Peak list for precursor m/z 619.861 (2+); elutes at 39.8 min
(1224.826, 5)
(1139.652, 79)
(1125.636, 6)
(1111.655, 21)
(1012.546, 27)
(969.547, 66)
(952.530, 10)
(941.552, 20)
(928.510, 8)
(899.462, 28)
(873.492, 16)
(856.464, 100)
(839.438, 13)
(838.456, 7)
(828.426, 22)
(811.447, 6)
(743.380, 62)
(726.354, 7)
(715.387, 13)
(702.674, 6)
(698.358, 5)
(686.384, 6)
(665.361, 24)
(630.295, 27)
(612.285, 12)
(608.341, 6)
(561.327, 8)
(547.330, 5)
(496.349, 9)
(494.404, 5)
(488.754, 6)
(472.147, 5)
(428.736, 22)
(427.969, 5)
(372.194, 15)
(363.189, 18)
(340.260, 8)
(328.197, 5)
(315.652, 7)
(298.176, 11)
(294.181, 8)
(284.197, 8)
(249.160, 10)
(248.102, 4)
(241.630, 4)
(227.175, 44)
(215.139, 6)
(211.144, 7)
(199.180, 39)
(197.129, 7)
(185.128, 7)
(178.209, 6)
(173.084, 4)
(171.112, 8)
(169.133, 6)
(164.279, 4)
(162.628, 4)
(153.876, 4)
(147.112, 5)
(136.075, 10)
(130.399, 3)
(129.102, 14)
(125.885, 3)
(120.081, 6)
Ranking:
* ILLAYGGGSIFK (prob. 99%)
Bond coverage: 8 of 11; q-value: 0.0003; Protein: Iron-containing alcohol dehydrogenase (Fjoh_0760, A5FLW9); Organism: Flavobacterium johnsoniae; Residues whose order the peaks leave open: G7-I10
Fragment assignments: 147.11 y1; 294.18 y2; 608.34 y6; 665.36 y7; 828.43 y8; 899.46 y9; 1012.55 y10; 1125.64 y11; 227.18 b2; 340.26 b3; 129.10 y1-H2O; 199.18 a2; 120.08 imm(F); 136.08 imm(Y)

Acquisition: Sample from Flavobacterium johnsoniae UW101. Experimental condition: strain: UW101; extract: SDS-PAGE gel bands, trypsin digest. Proteolytic enzyme: trypsin. The instrument was Orbitrap Fusion Lumos.